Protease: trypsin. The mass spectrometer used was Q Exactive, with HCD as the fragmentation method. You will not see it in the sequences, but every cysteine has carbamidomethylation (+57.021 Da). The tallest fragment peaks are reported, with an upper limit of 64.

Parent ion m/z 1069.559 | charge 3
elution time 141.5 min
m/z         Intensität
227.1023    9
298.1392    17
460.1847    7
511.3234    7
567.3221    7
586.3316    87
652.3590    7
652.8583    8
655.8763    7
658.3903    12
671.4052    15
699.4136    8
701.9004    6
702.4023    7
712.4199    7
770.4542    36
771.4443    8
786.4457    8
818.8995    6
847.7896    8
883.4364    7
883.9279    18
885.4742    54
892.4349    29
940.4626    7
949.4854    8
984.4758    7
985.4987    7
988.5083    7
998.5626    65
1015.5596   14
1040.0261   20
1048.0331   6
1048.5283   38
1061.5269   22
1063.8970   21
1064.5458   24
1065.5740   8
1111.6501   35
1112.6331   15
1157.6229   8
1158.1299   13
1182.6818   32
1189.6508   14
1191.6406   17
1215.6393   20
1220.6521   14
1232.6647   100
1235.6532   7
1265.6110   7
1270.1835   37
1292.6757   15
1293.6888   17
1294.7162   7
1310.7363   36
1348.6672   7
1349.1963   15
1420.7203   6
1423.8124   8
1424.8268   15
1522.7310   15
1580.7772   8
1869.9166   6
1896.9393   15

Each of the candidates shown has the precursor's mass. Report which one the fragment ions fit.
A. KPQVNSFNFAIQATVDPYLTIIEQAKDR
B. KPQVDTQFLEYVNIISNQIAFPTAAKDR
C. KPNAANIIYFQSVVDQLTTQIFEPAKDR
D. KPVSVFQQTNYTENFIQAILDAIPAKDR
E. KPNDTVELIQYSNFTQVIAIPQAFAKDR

D
b and y ions matched: 1 for A, 0 for B, 1 for C, 22 for D and 0 for E.

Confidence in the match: 0.90
Peak identities:
y5	586.3316
y9	998.5626
y8	885.4742
b18(2+)	1048.5283
y12	1310.7363
y7	770.4542
y10	1111.6501
y11	1182.6818
b15(2+)	892.4349
prec-NH3(3+)	1063.8970
b18-NH3(2+)	1040.0261
b15-NH3(2+)	883.9279
b11+i	1293.6888
b13	1522.7310
b16	1896.9393
b11	1292.6757
b9	1015.5596
b6	658.3903
y13	1423.8124
b7	786.4457
y6	699.4136
y23(2+)	1348.6672
y13(2+)	712.4199
b15-H2O(2+)	883.4364
b16-NH3(2+)	940.4626
y12(2+)	655.8763
b5	511.3234
b14(2+)	818.8995